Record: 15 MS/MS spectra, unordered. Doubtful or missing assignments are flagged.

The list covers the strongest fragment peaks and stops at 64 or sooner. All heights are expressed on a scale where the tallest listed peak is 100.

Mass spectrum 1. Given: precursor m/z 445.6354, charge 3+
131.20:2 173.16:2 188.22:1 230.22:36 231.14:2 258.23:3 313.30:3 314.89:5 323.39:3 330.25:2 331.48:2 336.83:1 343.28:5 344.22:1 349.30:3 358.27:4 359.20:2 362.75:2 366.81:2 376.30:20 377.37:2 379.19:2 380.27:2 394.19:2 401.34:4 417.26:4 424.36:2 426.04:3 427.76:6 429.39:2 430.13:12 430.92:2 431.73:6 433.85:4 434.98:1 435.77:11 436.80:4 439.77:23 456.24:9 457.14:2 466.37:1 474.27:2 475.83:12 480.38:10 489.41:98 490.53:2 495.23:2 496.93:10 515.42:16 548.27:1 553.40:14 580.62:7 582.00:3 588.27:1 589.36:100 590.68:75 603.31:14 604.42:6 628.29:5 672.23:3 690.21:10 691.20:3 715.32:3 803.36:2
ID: [TMT6plex]-LIFSLRK[TMT6plex]
Posterior probability: 0.80
Fragment ions:
343.28 → b1
366.81 → y4^2
376.30 → y1
377.37 → y1 13C
439.77 → precursor-H2O^3
456.24 → b2
457.14 → b2 13C
480.38 → b6^2
496.93 → y6^2
603.31 → b3
604.42 → b3 13C
690.21 → b4
691.20 → b4 13C
803.36 → b5

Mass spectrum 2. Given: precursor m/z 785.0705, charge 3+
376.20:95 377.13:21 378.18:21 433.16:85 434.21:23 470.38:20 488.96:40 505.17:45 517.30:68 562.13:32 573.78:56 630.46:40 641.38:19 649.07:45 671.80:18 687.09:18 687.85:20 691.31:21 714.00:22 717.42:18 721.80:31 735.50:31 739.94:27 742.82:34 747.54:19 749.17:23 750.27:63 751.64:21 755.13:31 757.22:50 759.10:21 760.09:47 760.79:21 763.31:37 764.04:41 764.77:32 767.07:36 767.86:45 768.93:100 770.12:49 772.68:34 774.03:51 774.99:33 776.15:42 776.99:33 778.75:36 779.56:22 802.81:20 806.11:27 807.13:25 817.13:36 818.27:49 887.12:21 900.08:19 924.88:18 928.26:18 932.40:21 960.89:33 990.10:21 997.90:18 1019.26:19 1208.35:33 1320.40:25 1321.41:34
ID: no reliable match

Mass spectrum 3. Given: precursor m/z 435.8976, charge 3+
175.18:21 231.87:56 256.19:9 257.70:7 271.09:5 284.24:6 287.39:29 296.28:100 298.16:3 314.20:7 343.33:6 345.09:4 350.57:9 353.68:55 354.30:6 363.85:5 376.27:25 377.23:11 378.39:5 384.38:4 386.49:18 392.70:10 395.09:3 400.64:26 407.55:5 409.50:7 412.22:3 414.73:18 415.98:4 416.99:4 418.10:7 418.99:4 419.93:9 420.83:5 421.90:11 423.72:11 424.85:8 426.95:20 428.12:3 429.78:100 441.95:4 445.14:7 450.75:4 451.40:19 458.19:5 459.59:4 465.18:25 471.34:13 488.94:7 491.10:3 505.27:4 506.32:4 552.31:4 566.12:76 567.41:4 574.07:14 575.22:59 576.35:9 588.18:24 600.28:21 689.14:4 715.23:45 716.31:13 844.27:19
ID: [TMT6plex]-LQEDEMRR
Posterior probability: 0.85
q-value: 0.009 | Order not shown by the fragments: M6-R7
Fragment ions:
175.18 → y1
231.87 → y3^2
296.28 → y4^2
343.33 → b1
353.68 → y5^2
418.10 → y6^2
429.78 → precursor-H2O^3
445.14 → y3-NH3
471.34 → b2
566.12 → b7^2
600.28 → b3
715.23 → b4
716.31 → b4 13C
844.27 → b5

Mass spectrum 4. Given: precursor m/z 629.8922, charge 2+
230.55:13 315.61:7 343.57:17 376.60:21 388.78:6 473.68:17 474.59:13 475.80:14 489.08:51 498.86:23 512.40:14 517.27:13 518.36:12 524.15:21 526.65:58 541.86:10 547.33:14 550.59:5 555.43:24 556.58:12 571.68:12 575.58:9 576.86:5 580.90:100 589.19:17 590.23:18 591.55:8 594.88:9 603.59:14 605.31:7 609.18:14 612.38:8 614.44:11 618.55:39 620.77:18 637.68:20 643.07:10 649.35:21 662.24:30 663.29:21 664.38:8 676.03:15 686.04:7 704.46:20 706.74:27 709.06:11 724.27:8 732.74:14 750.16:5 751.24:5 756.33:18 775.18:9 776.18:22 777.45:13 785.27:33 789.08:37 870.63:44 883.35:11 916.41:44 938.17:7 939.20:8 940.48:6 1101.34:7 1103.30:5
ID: [TMT6plex]-IPDISQK[TMT6plex]
Posterior probability: 0.25
Alternative assignments: [TMT6plex]-LPDQLSK[TMT6plex], probability 0.10
The evidence is split between these peptides.
Fragment ions for the leading candidate:
376.60 → y1
555.43 → b3
556.58 → b3 13C
591.55 → y3
620.77 → precursor-H2O^2
704.46 → y4
916.41 → y6

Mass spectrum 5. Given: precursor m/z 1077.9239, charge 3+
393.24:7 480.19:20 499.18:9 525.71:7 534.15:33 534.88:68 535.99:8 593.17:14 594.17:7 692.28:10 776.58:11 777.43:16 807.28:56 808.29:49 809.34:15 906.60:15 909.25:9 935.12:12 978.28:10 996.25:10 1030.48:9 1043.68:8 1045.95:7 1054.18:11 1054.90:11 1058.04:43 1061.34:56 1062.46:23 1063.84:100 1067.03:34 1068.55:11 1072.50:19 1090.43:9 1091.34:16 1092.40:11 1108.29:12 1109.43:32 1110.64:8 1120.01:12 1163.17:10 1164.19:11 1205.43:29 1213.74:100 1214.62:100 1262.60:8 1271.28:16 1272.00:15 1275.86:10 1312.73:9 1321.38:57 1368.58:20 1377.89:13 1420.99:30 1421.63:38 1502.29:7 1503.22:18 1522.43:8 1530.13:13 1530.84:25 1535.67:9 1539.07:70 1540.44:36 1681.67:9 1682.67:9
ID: [TMT6plex]-YSIVDTSLPFTINPNTGDIVISRPLNR
Posterior probability: 0.90
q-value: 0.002 | Order not shown by the fragments: T6-L8, F10-N13, P14-D18, I19-R23, P24-R27
Fragment ions:
393.24 → b1
480.19 → b2
499.18 → y4
534.15 → y9^2
593.17 → b3
594.17 → b3 13C
692.28 → b4
776.58 → y14^2
807.28 → b5
1090.43 → b8-H2O
1108.29 → b8
1205.43 → b9

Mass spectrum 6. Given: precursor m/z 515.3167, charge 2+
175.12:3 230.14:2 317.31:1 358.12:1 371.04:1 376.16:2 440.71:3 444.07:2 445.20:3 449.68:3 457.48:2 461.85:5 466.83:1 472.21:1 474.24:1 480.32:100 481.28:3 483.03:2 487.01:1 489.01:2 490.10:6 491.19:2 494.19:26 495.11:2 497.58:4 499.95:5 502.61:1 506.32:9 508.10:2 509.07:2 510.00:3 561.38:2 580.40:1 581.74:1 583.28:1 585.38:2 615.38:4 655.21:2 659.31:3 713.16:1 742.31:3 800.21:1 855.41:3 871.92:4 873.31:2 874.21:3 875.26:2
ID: [TMT6plex]-SQPLSLR
Posterior probability: 0.65
Fragment ions:
175.12 → y1
445.20 → b2
506.32 → precursor-H2O^2
585.38 → y5
742.31 → b5
855.41 → b6

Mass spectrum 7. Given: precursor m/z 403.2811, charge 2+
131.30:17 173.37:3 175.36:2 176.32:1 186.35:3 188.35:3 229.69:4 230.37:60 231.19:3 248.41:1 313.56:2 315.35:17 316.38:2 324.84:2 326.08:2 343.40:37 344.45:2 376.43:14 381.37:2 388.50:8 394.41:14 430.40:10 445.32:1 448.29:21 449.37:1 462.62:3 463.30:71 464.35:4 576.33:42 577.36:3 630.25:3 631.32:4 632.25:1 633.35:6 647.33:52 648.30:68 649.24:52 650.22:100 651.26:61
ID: not identified

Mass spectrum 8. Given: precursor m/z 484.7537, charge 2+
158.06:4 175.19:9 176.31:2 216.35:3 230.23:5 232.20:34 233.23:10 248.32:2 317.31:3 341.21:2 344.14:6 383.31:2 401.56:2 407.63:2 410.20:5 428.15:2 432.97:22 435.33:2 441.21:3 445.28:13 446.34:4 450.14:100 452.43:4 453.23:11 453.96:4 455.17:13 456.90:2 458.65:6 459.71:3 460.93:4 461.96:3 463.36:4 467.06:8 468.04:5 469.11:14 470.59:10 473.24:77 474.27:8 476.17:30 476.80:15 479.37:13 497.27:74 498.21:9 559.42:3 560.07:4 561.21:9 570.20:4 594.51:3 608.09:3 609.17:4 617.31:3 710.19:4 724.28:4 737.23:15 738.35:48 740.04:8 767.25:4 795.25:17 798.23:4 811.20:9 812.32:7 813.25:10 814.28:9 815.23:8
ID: no reliable match

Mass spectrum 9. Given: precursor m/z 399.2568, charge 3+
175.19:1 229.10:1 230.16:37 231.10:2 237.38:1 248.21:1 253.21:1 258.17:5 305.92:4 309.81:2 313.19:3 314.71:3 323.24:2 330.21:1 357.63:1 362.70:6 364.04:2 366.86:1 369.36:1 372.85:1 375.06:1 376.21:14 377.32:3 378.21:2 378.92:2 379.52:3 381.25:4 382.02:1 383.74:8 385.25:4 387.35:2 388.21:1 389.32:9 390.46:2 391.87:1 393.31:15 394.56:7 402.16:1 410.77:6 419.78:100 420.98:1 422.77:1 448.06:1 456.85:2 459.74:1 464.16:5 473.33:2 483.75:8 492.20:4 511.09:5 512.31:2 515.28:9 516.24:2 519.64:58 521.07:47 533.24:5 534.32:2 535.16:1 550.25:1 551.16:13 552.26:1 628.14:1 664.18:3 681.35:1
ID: [TMT6plex]-IATAHPK[TMT6plex]
Posterior probability: 0.50
Fragment ions:
376.21 → y1
377.32 → y1 13C
393.31 → precursor-H2O^3
410.77 → b6^2
515.28 → b3
516.24 → b3 13C

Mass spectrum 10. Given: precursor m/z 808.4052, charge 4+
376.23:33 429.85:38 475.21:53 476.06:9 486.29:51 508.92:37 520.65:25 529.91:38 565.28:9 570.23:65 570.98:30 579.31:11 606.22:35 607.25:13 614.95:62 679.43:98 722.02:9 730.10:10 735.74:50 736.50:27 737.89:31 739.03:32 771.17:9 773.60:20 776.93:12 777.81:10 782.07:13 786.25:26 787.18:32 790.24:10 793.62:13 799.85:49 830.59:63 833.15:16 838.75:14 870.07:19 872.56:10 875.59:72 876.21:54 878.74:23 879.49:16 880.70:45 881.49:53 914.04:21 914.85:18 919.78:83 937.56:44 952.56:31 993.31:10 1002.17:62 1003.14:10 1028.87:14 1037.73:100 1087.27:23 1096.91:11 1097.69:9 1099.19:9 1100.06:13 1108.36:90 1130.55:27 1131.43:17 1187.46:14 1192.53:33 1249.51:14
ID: no reliable match

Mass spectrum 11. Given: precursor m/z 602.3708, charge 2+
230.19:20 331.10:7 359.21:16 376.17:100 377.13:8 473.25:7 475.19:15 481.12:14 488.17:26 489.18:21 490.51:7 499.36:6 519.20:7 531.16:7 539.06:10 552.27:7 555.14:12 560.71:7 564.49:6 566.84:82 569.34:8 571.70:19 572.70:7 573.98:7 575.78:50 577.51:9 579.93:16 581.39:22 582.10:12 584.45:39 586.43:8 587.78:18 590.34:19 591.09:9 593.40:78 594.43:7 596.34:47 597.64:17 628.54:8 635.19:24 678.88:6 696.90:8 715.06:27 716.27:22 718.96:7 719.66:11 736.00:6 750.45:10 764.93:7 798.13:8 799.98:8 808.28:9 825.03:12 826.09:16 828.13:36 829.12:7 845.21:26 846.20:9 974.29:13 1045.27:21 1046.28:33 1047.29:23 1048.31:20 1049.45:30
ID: no confident match

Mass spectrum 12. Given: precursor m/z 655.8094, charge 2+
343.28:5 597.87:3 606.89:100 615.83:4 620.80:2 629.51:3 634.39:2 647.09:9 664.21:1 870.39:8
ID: [TMT6plex]-LGSC[Carbamidomethyl]PGS[Phospho]PAR
Posterior probability: 0.80
Fragment ions:
606.89 → precursor-H3PO4^2
629.51 → b4-H2O

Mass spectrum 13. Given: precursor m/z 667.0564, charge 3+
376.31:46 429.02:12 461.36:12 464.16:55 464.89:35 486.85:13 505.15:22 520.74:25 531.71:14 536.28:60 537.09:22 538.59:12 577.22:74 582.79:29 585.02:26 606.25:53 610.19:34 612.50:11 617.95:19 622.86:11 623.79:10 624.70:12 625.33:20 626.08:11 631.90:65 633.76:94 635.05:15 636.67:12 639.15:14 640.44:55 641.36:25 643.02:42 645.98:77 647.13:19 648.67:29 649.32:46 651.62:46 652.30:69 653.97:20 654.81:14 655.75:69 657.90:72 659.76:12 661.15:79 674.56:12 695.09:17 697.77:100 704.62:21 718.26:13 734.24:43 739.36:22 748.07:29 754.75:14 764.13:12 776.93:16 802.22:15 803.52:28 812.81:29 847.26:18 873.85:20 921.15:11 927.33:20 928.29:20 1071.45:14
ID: unidentified

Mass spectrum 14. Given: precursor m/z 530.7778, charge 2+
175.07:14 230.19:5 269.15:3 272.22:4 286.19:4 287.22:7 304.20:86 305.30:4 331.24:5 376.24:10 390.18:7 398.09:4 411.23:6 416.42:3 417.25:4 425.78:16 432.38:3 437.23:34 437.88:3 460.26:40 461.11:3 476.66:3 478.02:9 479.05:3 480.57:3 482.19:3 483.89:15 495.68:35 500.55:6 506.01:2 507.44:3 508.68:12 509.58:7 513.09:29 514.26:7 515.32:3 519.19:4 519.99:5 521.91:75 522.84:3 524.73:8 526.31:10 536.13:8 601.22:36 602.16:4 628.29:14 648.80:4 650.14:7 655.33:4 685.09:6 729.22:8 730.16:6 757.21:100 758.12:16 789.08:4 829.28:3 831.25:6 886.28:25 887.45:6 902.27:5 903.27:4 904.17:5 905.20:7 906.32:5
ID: [TMT6plex]-TEPAEER
Posterior probability: 0.55
Fragment ions:
175.07 → y1
286.19 → y2-H2O
304.20 → y2
331.24 → b1
460.26 → b2
461.11 → b2 13C
521.91 → precursor-H2O^2
601.22 → y5
602.16 → y5 13C
628.29 → b4
757.21 → b5
758.12 → b5 13C
886.28 → b6
887.45 → b6 13C

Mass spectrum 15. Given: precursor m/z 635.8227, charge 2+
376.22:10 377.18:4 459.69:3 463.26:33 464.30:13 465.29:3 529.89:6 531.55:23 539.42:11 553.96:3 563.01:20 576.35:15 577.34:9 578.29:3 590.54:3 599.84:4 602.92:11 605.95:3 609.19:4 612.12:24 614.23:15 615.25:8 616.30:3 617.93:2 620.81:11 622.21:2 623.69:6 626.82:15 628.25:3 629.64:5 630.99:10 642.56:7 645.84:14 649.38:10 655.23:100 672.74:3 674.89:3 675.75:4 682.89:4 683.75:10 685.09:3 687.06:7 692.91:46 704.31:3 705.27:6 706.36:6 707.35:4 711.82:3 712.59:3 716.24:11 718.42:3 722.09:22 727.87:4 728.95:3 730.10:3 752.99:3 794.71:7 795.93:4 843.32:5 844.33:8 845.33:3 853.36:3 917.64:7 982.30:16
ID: unknown

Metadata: Sample: Mus musculus. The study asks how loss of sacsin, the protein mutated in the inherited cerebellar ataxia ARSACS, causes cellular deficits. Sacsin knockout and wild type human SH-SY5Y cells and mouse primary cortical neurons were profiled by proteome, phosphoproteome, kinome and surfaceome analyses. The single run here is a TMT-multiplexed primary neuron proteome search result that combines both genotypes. Protease for the digest: trypsin. Fragmentation: CID. Low-resolution MS/MS; allow 0.5 m/z on fragment masses.